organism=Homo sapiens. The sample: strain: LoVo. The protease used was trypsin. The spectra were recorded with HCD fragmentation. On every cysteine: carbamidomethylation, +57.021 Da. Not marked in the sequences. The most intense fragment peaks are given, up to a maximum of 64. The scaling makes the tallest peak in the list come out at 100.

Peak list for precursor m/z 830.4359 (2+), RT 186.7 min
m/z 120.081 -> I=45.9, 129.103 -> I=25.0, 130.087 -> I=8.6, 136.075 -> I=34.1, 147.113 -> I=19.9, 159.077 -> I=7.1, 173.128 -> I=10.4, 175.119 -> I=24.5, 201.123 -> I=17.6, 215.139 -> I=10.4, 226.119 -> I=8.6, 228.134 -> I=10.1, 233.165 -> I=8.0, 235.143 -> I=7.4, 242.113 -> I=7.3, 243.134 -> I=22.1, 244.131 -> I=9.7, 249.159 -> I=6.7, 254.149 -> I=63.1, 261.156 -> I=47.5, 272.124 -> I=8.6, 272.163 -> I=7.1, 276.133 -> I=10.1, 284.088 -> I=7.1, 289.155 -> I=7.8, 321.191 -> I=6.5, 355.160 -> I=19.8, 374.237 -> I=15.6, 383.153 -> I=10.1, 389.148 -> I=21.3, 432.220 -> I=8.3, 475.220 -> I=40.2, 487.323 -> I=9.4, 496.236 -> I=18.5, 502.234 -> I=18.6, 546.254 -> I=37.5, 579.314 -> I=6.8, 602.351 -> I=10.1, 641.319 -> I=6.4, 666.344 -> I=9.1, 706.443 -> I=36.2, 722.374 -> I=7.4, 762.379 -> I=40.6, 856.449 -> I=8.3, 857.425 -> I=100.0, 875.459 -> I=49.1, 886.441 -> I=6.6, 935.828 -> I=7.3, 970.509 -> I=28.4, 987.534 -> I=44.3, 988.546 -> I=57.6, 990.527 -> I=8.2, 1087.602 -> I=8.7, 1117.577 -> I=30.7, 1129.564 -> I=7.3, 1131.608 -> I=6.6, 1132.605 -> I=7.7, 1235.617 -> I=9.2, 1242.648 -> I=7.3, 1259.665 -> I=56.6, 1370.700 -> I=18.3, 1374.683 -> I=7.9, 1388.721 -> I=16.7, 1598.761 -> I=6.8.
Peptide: ASLEN[Deamidated]GVLLCDLINK
Estimated probability: 99%
PTMs: deamidation on N5; Formula: C71H122N18O25S; Monoisotopic mass: 1658.8549 Da; Bond coverage: 12 of 14; From protein: LIM domain only protein 7 (LMO7, Q8WWI1); Observed mass: 1658.857 Da
Peaks accounted for: 129.10 is y1-H2O, 130.09 is y1-NH3, 147.11 is y1, 159.08 is b2, 244.13 is y2-NH3, 254.15 is b3-H2O, 261.16 is y2, 272.12 is internal-N[Deamidated]GV, 272.16 is b3, 374.24 is y3, 389.15 is internal-LCD, 487.32 is y4, 502.23 is internal-LLCD, 602.35 is y5, 762.38 is y6, 875.46 is y7, 988.55 is y8, 1087.60 is y9, 1242.65 is y11-NH3, 1259.67 is y11, 1370.70 is y12-H2O, 1388.72 is y12